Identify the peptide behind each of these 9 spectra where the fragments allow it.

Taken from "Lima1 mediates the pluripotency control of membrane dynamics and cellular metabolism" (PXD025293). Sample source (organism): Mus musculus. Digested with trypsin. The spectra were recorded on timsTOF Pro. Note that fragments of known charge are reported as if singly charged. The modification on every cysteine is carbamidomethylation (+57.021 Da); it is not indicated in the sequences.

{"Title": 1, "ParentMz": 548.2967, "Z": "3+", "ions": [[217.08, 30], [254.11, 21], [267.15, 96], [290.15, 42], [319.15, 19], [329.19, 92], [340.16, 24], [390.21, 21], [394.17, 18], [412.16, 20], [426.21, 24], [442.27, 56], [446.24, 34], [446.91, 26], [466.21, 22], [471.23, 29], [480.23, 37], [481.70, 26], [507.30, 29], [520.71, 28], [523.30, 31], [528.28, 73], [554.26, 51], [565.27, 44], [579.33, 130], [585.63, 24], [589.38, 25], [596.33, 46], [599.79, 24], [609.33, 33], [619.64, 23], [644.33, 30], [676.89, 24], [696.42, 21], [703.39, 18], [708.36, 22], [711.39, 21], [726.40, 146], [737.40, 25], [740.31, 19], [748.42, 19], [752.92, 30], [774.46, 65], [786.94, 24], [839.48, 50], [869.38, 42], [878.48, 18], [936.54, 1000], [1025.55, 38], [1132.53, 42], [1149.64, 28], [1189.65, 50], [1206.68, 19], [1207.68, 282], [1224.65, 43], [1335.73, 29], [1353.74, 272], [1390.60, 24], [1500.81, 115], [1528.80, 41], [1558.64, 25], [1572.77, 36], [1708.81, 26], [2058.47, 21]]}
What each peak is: 290.15 = b(3), 329.19 = y(3), 442.27 = y(4), 466.21 = int. FFGN, 579.33 = y(5), 726.40 = y(6), 839.48 = y(7), 936.54 = y(8), 1149.64 = y(10), 1189.65 = y(11)-NH3, 1206.68 = y(11), 1353.74 = y(12), 1500.81 = y(13)
Sequences that fit: {"AAFFGNVPIFHIPGR": "99%"}
Monoisotopic mass: 1641.8780 Da
Share of listed intensity explained: 52%
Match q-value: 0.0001

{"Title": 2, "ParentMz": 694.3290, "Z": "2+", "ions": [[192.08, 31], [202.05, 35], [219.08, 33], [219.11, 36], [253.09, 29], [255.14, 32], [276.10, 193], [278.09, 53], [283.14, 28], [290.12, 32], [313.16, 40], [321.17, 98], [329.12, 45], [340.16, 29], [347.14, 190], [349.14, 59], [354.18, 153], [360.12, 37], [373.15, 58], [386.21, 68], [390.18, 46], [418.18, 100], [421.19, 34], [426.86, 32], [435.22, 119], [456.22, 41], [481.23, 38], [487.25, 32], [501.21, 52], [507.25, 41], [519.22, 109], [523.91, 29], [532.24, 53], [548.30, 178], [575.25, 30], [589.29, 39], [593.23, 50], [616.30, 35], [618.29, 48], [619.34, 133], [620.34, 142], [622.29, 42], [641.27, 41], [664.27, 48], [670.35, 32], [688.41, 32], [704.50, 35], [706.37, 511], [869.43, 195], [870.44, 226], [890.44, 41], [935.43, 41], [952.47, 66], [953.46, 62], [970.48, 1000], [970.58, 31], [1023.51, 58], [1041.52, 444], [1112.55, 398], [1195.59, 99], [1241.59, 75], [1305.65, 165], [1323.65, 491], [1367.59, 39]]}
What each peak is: 276.10 = b(3), 283.14 = b(4)-CH4SO, 329.12 = b(4)-H2O, 347.14 = b(4), 354.18 = b(5)-CH4SO, 386.21 = int. SALN, 390.18 = a(5), 418.18 = b(5), 435.22 = y(4), 501.21 = b(6)-H2O, 519.22 = b(6), 548.30 = y(5), 618.29 = b(7)-CH4SO, 619.34 = y(6), 664.27 = b(7)-H2O, 706.37 = y(7), 869.43 = y(8), 935.43 = b(10)-H2O, 952.47 = y(9)-H2O, 953.46 = y(9)-NH3, 970.48 = y(9), 1023.51 = y(10)-H2O, 1041.52 = y(10), 1112.55 = y(11), 1195.59 = y(12)-CH4SO, 1241.59 = y(12)-H2O
Sequences that fit: {"GAM(+15.99)AATYSALNSSK": "99%"}
Monoisotopic mass: 1386.6449 Da
Share of listed intensity explained: 65%
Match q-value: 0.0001
Protein: Ribosomal protein S6 kinase alpha-1 (Rps6ka1, P18653)
Taxon: Mus musculus

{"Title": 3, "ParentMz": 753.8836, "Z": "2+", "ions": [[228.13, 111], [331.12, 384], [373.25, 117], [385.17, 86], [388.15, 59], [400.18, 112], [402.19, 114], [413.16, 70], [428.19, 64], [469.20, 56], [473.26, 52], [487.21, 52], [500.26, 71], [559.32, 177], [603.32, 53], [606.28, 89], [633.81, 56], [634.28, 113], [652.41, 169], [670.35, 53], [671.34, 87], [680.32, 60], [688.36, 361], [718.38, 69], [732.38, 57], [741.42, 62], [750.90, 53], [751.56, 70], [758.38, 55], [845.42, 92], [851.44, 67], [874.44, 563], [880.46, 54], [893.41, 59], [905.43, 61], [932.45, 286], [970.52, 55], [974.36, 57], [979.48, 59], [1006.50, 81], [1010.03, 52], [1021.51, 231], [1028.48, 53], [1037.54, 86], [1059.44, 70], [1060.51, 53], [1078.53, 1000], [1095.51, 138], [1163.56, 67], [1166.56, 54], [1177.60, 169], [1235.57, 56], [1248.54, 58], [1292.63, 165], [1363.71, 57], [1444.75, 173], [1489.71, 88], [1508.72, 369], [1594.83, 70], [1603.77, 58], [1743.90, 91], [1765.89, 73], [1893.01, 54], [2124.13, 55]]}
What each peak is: 228.13 = b(2), 758.38 = y(6), 845.42 = y(7), 932.45 = y(8), 1095.51 = y(9), 1166.56 = y(10)
Sequences that fit: {"LNLAYSSIYGSYR": "90%"}
Monoisotopic mass: 1505.7514 Da
Share of listed intensity explained: 10%
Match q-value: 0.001
Protein: Cytoplasmic FMR1-interacting protein 1 (Cyfip1, Q7TMB8)
Taxon: Mus musculus

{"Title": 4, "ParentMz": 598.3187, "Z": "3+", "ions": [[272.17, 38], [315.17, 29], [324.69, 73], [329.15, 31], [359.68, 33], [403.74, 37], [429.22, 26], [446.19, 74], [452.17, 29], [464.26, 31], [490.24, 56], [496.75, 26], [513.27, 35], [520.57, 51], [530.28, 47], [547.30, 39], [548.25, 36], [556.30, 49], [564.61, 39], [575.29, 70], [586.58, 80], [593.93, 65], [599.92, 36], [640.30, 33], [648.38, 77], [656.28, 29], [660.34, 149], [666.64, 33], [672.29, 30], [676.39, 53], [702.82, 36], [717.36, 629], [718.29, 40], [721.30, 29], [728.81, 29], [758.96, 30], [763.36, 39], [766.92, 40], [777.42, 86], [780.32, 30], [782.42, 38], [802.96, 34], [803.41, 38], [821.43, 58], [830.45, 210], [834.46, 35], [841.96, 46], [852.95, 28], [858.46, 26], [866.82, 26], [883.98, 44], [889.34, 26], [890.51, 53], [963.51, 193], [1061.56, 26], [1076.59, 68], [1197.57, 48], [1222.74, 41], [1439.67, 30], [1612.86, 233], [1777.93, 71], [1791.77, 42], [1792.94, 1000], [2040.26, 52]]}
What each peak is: nothing assigned
Sequences that fit: not identified

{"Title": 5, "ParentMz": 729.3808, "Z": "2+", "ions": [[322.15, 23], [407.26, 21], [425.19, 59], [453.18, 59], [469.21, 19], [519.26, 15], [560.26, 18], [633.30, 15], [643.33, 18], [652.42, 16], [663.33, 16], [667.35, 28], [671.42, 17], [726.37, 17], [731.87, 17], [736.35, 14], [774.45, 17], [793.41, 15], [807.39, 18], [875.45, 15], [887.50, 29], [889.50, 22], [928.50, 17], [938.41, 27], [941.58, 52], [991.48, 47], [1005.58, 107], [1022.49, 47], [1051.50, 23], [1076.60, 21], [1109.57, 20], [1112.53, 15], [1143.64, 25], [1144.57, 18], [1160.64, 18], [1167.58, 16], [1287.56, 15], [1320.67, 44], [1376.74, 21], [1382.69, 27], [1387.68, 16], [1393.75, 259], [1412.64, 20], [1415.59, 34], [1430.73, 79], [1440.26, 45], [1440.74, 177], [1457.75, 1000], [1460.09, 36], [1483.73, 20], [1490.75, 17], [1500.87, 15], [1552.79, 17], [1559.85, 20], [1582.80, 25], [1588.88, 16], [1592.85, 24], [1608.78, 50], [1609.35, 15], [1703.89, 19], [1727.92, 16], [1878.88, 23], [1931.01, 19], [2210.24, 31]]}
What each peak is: 407.26 = y(3), 425.19 = b(8)-H2O²⁺, 453.18 = b(4), 938.41 = b(9), 941.58 = y(9)-CH4SO, 1005.58 = y(9), 1051.50 = b(10), 1457.75 = parent
Sequences that fit: {"SNNHPLGM(+15.99)AIFLK": "40%"}

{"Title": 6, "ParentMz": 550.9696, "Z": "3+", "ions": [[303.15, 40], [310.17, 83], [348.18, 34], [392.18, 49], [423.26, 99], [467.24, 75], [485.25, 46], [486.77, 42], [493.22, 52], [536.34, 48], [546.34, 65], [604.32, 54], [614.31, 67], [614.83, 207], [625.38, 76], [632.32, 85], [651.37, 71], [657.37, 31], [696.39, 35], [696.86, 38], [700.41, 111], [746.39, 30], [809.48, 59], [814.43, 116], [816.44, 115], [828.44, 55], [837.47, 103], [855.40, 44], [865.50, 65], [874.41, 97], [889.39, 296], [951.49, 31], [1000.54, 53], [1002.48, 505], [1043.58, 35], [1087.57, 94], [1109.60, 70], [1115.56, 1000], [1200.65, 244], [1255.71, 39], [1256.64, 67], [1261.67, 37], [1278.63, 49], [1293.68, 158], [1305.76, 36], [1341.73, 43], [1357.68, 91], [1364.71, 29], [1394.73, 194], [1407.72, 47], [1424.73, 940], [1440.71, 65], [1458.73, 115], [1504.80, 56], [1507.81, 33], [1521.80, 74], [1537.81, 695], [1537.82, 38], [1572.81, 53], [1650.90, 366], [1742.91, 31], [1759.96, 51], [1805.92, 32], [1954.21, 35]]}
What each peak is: 310.17 = y(2), 392.18 = int. YDI, 423.26 = y(3), 467.24 = y(7)-H2O²⁺, 536.34 = y(4), 546.34 = b(4), 614.83 = b(10)²⁺, 625.38 = b(5)-H2O, 651.37 = y(5), 700.41 = b(6), 809.48 = a(7), 814.43 = y(6), 837.47 = b(7), 951.49 = y(7), 1000.54 = b(8), 1087.57 = a(9), 1115.56 = b(9), 1261.67 = y(10), 1341.73 = b(11), 1424.73 = y(11), 1504.80 = b(12), 1537.81 = y(12), 1650.90 = parent
Sequences that fit: {"LLYRPGHYDILYK": "99%"}
Monoisotopic mass: 1649.8930 Da
Share of listed intensity explained: 57%
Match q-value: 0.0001
Protein: Ubiquitin thioesterase OTUB1 (Otub1, Q7TQI3)
Taxon: Mus musculus

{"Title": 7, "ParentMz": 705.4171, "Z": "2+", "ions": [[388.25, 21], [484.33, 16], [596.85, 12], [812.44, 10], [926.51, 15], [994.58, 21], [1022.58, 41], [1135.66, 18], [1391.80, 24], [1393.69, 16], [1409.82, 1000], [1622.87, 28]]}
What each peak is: 388.25 = y(4), 484.33 = b(4), 596.85 = b(11)²⁺, 812.44 = b(7), 926.51 = y(9), 994.58 = a(9), 1022.58 = b(9), 1135.66 = b(10), 1409.82 = parent
Sequences that fit: {"LTLRPCAPILGAK": "90%"}
Monoisotopic mass: 1408.8224 Da
Share of listed intensity explained: 94%
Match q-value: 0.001
Protein: DNA polymerase delta catalytic subunit (Pold1, P52431)
Taxon: Mus musculus

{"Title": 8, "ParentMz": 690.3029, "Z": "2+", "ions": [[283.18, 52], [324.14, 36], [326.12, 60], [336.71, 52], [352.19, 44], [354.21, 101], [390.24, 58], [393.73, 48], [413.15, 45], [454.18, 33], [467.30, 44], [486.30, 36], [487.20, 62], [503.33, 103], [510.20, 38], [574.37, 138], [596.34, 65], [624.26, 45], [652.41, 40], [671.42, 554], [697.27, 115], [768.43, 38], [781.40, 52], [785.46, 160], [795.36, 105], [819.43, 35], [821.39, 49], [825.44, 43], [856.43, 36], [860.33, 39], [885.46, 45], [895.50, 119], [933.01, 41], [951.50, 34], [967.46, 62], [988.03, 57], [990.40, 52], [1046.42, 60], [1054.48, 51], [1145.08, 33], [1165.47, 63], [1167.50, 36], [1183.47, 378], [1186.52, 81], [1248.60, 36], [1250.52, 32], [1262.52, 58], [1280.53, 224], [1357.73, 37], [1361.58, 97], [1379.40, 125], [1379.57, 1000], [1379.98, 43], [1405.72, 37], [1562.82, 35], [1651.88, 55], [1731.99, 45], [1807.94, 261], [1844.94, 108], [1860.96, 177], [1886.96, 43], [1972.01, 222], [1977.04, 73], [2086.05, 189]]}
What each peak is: 326.12 = y(2), 413.15 = y(3), 697.27 = y(5), 860.33 = y(6), 967.46 = b(7), 1046.42 = y(7), 1054.48 = b(8), 1165.47 = y(8)-H2O, 1183.47 = y(8), 1262.52 = y(9)-H2O, 1280.53 = y(9)
Sequences that fit: {"VPHWYHFSCF": "99%"}
Monoisotopic mass: 1378.5917 Da
Share of listed intensity explained: 18%
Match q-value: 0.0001
Protein: Poly [ADP-ribose] polymerase 1 (Parp1, P11103)
Taxon: Mus musculus

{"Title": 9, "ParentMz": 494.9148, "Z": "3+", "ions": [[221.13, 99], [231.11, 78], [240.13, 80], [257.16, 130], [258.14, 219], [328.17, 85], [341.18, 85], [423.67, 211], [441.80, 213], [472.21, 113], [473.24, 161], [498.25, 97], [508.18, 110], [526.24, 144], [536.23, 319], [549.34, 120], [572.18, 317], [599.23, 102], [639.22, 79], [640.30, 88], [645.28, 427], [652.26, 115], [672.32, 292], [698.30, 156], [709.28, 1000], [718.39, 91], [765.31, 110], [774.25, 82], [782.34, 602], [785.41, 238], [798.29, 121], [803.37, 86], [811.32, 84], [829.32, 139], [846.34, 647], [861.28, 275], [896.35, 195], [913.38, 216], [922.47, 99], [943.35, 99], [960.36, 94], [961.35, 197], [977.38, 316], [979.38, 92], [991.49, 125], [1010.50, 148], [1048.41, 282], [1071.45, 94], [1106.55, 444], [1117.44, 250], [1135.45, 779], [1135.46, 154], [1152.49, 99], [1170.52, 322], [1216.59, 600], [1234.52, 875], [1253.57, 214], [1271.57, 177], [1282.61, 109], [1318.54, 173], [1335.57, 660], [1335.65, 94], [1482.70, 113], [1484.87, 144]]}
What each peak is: 221.13 = a(2), 231.11 = b(2)-H2O, 472.21 = y(3), 672.32 = y(5), 785.41 = y(6), 922.47 = y(7), 991.49 = y(8)-H2O, 1106.55 = y(9), 1216.59 = y(10)-H2O, 1335.65 = y(11)
Sequences that fit: {"FTQPSHLSIHCR": "99%"}
Monoisotopic mass: 1481.7198 Da
Share of listed intensity explained: 15%
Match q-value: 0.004